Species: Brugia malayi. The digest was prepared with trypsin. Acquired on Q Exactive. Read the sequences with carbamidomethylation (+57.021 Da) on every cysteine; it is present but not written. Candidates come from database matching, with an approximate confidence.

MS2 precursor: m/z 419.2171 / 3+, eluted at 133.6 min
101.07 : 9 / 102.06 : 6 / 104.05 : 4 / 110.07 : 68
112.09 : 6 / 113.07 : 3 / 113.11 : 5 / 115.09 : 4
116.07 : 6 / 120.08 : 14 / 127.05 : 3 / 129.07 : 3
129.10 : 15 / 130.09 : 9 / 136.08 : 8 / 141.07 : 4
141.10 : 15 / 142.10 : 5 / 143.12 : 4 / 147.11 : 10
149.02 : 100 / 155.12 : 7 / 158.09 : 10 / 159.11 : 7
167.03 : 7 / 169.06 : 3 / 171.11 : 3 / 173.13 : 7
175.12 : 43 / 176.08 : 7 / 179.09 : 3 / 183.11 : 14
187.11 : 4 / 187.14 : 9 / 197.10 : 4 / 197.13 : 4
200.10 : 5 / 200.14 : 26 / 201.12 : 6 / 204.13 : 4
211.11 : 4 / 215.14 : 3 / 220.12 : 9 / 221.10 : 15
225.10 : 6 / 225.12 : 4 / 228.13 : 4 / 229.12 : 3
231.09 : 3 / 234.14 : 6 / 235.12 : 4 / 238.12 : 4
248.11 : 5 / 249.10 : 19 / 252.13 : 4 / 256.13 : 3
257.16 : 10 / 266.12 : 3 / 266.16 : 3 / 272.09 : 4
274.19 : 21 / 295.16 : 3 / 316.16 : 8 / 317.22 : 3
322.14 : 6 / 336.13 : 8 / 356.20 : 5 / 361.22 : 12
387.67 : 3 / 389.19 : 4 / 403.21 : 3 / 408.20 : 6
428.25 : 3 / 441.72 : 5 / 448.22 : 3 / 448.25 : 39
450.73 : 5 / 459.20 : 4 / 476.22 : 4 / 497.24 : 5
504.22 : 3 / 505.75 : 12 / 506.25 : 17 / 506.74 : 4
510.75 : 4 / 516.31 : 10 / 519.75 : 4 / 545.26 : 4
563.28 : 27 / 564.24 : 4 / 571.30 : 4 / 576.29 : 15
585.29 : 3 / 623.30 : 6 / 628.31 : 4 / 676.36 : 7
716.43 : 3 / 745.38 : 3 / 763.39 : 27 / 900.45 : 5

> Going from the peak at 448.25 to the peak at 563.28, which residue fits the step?
Here the gap is 115.03, a match for aspartate (D) with its residue mass of 115.03.

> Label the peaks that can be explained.
110.07: imm. H; 175.12: y1; 448.25: y4; 563.28: y5; 763.39: y7; 200.14: a2; 274.19: y2; 506.25: y9-NH3++; 183.11: SL-H2O internal; 361.22: y3; 505.75: y9-H2O++; 257.16: y2-NH3; 158.09: y1-NH3; 101.07: imm. Q; 173.13: SL-CO internal; 159.11: SV-CO internal; 676.36: y6; 112.09: imm. R-NH3; 225.10: HS internal; 201.12: SL internal; 450.73: y8++; 900.45: y8; 441.72: y8-H2O++; 545.26: y5-H2O; 476.22: b4-NH3; 238.12: b4-H2O++; 211.11: b2-NH3; 571.30: y10++; 197.10: HS-CO internal; 228.13: b2; 187.11: SV internal; 745.38: y7-H2O; 266.12: QH internal; 229.12: LD internal

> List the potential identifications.
NLQHSLDSSVR - 0.99

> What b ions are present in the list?
b2.

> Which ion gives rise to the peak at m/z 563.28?
m/z 563.28 is due to y5, that is, the last 5 residues (DSSVR), charge 1+.

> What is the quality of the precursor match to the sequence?
The error is -1.7 ppm relative to the theoretical m/z of 419.2178.